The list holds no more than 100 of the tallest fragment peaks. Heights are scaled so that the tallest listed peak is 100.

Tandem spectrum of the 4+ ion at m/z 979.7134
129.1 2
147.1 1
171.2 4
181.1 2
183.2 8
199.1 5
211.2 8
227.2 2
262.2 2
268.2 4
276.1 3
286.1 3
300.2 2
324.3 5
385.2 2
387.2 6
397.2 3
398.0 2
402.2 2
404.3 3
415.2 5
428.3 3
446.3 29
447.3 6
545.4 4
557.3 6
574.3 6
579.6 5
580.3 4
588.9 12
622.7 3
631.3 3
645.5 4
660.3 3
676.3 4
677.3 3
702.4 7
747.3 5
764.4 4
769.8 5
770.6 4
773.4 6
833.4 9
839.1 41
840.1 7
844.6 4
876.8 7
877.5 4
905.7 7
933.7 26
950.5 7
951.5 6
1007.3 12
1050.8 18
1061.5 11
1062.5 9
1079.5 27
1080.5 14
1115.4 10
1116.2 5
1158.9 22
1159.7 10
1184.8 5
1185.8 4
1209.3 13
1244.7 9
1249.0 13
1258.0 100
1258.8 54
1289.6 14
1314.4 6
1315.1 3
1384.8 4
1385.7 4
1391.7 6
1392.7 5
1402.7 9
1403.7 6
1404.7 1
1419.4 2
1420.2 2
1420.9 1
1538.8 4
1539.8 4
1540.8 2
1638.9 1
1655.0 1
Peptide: QFQGTDSGEEPLLPTSESFGGNVFFSAQNAAKQPSDK
Probability: 99%
Other possibilities: none in contention
Elemental formula: C171H255N45O61 | Theoretical neutral mass: 3914.8235 Da | Precursor error: +0.3 ppm | Share of listed intensity explained: 68% | Organism: Homo sapiens | Observed mass: 3914.824 Da
Peak identities: 262.2 (y2), 446.3 (y4), 574.3 (y5), 702.4 (y6), 773.4 (y7), 844.6 (y8), 1244.7 (y12), 1391.7 (y13), 1538.8 (y14), 933.7 (y18²⁺), 1007.3 (y19²⁺), 1050.8 (y20²⁺), 1115.4 (y21²⁺), 1158.9 (y22²⁺), 1209.3 (y23²⁺), 1258.0 (y24²⁺), 839.1 (y24³⁺), 1314.4 (y25²⁺), 1419.4 (y27²⁺), 276.1 (b2), 404.3 (b3), 764.4 (b7), 950.5 (b9), 1079.5 (b10), 588.9 (b11²⁺), 1289.6 (b12), 1402.7 (b13), 129.1 (y1-H2O), 428.3 (y4-H2O), 557.3 (y5-NH3), 660.3 (b6-NH3), 747.3 (b7-NH3), 1061.5 (b10-H2O), 1384.8 (b13-H2O), 1249.0 (y24-H2O²⁺ or y24-NH3²⁺), 447.3 (y4 13C), 1062.5 (b10-H2O 13C), 1080.5 (b10 13C), 1392.7 (y13 13C), 1403.7 (b13 13C), 1539.8 (y14 13C)

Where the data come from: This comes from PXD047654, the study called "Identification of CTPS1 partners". The sample originates from Homo sapiens. Experimental condition: strain: HEK293T; material: cells; extract: GFP-Trap immunoprecipitate, on-bead tryptic digest. The proteins underwent trypsin digestion. The instrument in this experiment was Orbitrap Fusion; ions were fragmented by HCD. The fragment scans are low resolution (about ±0.5 m/z).